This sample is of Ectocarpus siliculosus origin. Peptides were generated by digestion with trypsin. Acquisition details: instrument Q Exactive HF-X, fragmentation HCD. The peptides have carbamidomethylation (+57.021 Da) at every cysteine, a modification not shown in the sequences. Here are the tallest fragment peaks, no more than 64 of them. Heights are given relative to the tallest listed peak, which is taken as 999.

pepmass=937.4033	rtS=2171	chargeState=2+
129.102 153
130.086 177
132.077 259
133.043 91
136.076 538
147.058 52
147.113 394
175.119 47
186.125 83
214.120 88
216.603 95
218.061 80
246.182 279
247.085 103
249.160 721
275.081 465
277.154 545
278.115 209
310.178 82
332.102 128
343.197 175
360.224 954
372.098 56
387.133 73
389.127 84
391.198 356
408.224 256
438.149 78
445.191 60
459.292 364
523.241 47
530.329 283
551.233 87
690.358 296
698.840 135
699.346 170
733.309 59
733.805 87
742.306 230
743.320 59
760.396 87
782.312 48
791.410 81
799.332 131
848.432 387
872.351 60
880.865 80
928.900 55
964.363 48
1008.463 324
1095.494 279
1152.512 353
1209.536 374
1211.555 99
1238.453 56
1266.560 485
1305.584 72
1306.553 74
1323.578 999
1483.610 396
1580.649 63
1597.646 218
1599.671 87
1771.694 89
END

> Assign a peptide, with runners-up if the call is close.
1) IYNCGGGGSCGTCAVNVK - 99%

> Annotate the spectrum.
y1-H2O at 129.10 | y1-NH3 at 130.09 | imm C(cam) at 133.04 | imm Y at 136.08 | y1 at 147.11 | VN-CO internal at 186.13 | VN internal at 214.12 | CG internal at 218.06 | y2 at 246.18 | NC-CO internal at 247.09 | a2 at 249.16 | NC internal at 275.08 | b2 at 277.15 | YN internal at 278.12 | NCG internal at 332.10 | y3-NH3 at 343.20 | y3 at 360.22 | NCGG internal at 389.13 | b3 at 391.20 | y4 at 459.29 | y5 at 530.33 | b4 at 551.23 | y6 at 690.36 | y15-H2O++ at 733.31 | y15-H2O++ isotope at 733.81 | y15++ at 742.31 | y7 at 791.41 | y16++ at 799.33 | y8 at 848.43 | y17-NH3++ at 872.35 | y17++ at 880.87 | prec-NH3++ at 928.90 | y9 at 1008.46 | y10 at 1095.49 | y11 at 1152.51 | y12 at 1209.54 | y13 at 1266.56 | y14-NH3 at 1306.55 | y14 at 1323.58 | y15 at 1483.61 | y16 at 1597.65

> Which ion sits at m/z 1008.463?
mz=1008.463; ion=y9; description=the last 9 residues (CGTCAVNVK), charge 1+

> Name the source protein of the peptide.
Ferredoxin (Esi_0000_0408, D8LBE9), residues 98 to 115.